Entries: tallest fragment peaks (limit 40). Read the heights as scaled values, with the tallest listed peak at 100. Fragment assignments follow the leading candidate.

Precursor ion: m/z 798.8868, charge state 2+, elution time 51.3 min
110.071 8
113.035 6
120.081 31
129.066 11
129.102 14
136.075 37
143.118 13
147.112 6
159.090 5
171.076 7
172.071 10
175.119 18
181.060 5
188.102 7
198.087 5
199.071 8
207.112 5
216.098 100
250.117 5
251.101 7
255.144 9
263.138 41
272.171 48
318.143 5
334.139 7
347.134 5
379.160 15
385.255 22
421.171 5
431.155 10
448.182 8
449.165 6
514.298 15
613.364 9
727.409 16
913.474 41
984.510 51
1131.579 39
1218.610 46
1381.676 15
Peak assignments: 175.119 is y1 +R; 272.171 is y2 +P; 385.255 is y3 +I; 514.298 is y4 +E; 613.364 is y5 +V; 727.409 is y6 +N; 913.474 is y8 +DA; 984.510 is y9 +A; 1131.579 is y10 +F; 1218.610 is y11 +S; 1381.676 is y12 +Y; 216.098 is b2 +TN; 379.160 is b3 +Y; 255.144 is y2-17; 198.087 is b2-18; 199.071 is b2-17; 448.182 is b4-18; 449.165 is b4-17; 188.102 is a2; 251.101 is internal YS; 334.139 is internal FAD; 421.171 is internal SFAD; 120.081 is imm. F; 136.075 is imm. Y
Interpretation: TNYSFADANVEIPR [0.99]
Mods: none; Formula: C70H105N19O24; Calculated monoisotopic mass: 1595.7580 Da; Mass error: +0.7 ppm; Intensity explained: 78%; Source protein: NAD-dependent epimerase/dehydratase domain-containing protein (PHATRDRAFT_17671, B7FQ48); Residues whose order the peaks leave open: T1-N2, D7-A8

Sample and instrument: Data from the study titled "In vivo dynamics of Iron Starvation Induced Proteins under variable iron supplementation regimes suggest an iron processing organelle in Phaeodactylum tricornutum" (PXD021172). This one is from Phaeodactylum tricornutum. Protease for the digest: trypsin. Spectra were acquired on Q Exactive Plus.